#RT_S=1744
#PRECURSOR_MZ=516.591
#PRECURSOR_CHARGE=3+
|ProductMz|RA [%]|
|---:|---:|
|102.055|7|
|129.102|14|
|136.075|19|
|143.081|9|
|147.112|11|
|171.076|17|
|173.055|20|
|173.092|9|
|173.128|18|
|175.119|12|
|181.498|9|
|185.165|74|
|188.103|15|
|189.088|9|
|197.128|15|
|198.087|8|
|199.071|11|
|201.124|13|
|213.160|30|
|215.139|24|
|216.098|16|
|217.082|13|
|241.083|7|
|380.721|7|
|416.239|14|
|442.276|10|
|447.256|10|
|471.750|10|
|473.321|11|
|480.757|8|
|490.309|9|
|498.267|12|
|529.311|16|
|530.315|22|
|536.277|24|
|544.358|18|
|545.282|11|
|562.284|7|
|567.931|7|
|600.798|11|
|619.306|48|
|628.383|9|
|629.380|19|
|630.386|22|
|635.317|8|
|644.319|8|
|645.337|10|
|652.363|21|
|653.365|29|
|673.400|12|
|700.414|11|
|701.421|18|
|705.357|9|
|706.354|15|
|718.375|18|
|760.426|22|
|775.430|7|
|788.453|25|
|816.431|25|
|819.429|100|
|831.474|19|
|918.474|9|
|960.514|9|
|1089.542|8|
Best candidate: ELSEEEASEAGLKR (0.98)
Modifications: none; Formula: C63H106N18O27; Theoretical neutral mass: 1546.7475 Da; Share of listed intensity explained: 22%; Cleavages seen: 8 of 13; Protein match: Heat shock protein 75, putative (TGME49_292920, A0A125YFW3); Residues: 320-333; Precursor neutral mass: 1546.751 Da
Interpreted peaks: 102.055 a1, 175.119 y1, 215.139 a2, 380.721 y7++, 416.239 y8++, 471.750 y9-H2O++, 473.321 y4, 480.757 y9++, 536.277 y10-H2O++, 544.358 y5, 545.282 y10++, 600.798 y11-H2O++, 644.319 y12-H2O++, 673.400 y6, 760.426 y7, 831.474 y8, 960.514 y9, 1089.542 y10

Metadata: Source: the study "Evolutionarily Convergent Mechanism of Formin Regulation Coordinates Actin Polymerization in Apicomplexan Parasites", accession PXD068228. The sample analysed here came from Toxoplasma gondii ME49. Sample details: strain: ME49; extract: in-gel tryptic digest. Proteins were subjected to digestion with trypsin. Source instrument: Orbitrap Eclipse.